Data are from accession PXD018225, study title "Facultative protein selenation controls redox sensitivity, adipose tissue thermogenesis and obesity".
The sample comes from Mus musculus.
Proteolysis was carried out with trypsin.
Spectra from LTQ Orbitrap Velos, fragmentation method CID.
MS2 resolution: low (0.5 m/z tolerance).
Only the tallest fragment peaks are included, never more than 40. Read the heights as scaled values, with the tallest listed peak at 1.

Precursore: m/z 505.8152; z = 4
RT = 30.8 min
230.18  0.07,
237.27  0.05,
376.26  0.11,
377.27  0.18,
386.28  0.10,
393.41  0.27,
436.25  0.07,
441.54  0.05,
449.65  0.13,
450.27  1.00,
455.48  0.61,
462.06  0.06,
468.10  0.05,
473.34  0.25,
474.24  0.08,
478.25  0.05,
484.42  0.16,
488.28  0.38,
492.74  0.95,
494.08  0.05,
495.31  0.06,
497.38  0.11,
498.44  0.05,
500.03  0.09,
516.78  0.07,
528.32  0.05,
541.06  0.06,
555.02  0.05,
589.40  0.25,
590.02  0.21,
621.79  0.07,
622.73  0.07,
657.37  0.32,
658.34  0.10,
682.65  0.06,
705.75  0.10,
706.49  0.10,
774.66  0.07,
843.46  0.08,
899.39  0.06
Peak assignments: 376.26 = y1 +K[TMT6plex], 473.34 = y2 +P, 237.27 = y2++, 484.42 = y4++ +K[TMT6plex]H, 541.06 = y5++ +L, 589.40 = y6++ +P, 393.41 = y6+++, 682.65 = y7++ +W, 455.48 = y7+++, 528.32 = b3 +[TMT6plex]-QAV, 657.37 = b4 +E, 843.46 = b5 +W, 705.75 = b8++ +PLK[TMT6plex], 774.66 = b9++ +H, 474.24 = y2 M+1, 658.34 = b4 M+1
Assignment: [TMT6plex]-QAVEWPLK[TMT6plex]HPK[TMT6plex], 0.99
Modifications: a TMT 6/10/11-plex tag on the N-terminus, a TMT 6/10/11-plex tag on K8 and a TMT 6/10/11-plex tag on K11; Monoisotopic mass: 2019.2238 Da; Error: +3.9 ppm; Matched intensity: 39%; Bonds covered: 8 of 10; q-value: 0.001; Protein: ATPase family gene 2 protein homolog A (Afg2a, Q3UMC0); Protein positions: 641-651; Neutral mass: 2019.232 Da; Residues the ladder does not order: Q1-V3